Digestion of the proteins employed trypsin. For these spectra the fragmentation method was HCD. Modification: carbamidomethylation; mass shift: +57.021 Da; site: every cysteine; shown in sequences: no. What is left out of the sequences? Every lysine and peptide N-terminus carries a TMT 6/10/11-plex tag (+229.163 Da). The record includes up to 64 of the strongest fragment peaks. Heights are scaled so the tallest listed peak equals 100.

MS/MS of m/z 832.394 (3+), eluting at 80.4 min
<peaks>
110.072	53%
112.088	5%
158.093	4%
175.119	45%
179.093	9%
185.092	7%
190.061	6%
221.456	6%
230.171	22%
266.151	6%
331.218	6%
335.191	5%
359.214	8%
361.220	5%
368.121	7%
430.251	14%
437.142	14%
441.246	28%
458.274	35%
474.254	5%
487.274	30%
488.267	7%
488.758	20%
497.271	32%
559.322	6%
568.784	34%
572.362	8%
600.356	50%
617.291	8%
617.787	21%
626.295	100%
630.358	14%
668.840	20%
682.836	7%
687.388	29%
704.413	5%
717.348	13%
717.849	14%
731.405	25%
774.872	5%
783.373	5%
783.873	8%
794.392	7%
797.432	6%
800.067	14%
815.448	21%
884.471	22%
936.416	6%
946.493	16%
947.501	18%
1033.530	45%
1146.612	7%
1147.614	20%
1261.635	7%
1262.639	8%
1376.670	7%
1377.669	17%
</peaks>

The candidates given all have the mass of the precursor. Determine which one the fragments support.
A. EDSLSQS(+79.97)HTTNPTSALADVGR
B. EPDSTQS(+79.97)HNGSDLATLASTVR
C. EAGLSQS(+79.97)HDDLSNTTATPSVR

C = EAGLSQS(+79.97)HDDLSNTTATPSVR.

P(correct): 98%
Explained peaks:
- 626.30: b10-H3PO4^2
- 110.07: immonium H
- 600.36: b4
- 175.12: y1
- 1033.53: y10
- 458.27: y4
- 568.78: b9-H3PO4^2
- 487.27: b3
- 687.39: b5
- 441.25: y4-NH3
- 731.41: y7
- 230.17: cleaved tag
- 884.47: b7-H3PO4
- 815.45: b6
- 947.50: y9+i
- 946.49: y9
- 630.36: y6
- 430.25: b2
- 359.21: b1
- 1262.64: y12+i
- 572.36: a4
- 783.87: b13-H3PO4^2+i
- 1376.67: y13
- 1146.61: y11
- 682.84: b11-H3PO4^2
- 1261.64: y12
- 368.12: int HDD
- 185.09: int PS
- 559.32: y5
- 797.43: b6-H2O
- 331.22: a1
- 783.37: b13-H3PO4^2
- 112.09: immonium R-NH3
- 361.22: y3
- 158.09: y1-NH3